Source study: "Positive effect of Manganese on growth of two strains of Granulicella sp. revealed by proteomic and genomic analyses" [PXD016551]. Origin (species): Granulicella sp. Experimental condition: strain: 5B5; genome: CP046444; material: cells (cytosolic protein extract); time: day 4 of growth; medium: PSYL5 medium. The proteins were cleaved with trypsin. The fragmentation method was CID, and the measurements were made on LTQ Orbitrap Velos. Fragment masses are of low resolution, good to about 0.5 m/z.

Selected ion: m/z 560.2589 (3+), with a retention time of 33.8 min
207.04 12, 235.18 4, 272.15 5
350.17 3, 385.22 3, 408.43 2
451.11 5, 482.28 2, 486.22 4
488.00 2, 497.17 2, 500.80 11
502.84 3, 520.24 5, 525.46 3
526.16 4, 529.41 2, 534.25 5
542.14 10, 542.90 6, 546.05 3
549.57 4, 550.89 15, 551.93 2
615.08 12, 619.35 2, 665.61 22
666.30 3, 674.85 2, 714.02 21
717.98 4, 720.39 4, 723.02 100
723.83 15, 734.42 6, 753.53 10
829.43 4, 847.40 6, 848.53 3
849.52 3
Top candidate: SFDTIDNAPEERER, 90%
Molecular formula: C69H107N21O28
Calculated mass: 1677.7594 Da
Precursor mass error: -2.7 ppm
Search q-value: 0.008
Measured neutral mass: 1677.755 Da
Assignments: 207.04 = a2; 235.18 = b2; 350.17 = b3; 451.11 = b4; 500.80 = y8²⁺; 615.08 = y10²⁺; 665.61 = y11²⁺; 714.02 = y12-H2O²⁺; 723.02 = y12²⁺